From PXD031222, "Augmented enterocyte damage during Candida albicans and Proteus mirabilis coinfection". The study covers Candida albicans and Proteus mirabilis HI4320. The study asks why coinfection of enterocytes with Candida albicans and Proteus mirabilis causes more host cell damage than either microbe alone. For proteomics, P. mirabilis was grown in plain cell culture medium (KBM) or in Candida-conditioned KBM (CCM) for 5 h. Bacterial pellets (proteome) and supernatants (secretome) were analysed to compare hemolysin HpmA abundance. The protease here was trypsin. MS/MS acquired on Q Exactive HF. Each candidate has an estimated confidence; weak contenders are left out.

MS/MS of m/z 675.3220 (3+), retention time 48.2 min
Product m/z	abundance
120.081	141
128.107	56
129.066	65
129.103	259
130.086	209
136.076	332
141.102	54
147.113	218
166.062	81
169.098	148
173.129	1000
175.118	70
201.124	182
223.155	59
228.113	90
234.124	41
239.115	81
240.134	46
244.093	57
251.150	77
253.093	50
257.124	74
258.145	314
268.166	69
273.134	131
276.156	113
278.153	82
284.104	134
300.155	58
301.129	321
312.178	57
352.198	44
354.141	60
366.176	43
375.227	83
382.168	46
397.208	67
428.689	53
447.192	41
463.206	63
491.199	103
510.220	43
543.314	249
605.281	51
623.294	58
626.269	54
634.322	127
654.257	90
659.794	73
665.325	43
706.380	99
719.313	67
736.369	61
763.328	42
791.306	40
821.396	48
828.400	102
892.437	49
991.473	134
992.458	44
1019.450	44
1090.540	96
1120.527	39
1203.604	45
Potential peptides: {"YHDTHHIDLADYPAVEK": "99%"}
Chemical formula: C91H130N24O29; Error: +0.3 ppm; Matched intensity: 45%; Backbone bonds with an ion: 10 of 16; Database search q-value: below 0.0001; From protein: Glutathione-S transferase (PMI1780, B4EZE8); Position in protein: 172-188; Measured neutral mass: 2022.944 Da
Fragment annotation:
y1-H2O	129.103
y1-NH3	130.086
Y immonium	136.076
y1	147.113
y2-H2O	258.145
internal PAV	268.166
a2	273.134
y2	276.156
internal DLA	300.155
b2	301.129
internal HDT	354.141
internal HID	366.176
y3	375.227
internal PAVE	397.208
internal HDTH	491.199
b8++	510.220
y5	543.314
a5	626.269
b5	654.257
b11++	659.794
y6	706.380
y7	821.396
y8	892.437
b8	1019.450
Another precursor seems to contribute: SLGAQQTHLVYGHGGELMK (3+, m/z 676.01): b2 201.124, y2 278.153, y6 634.322, y8 828.400, y9 991.473, y10 1090.540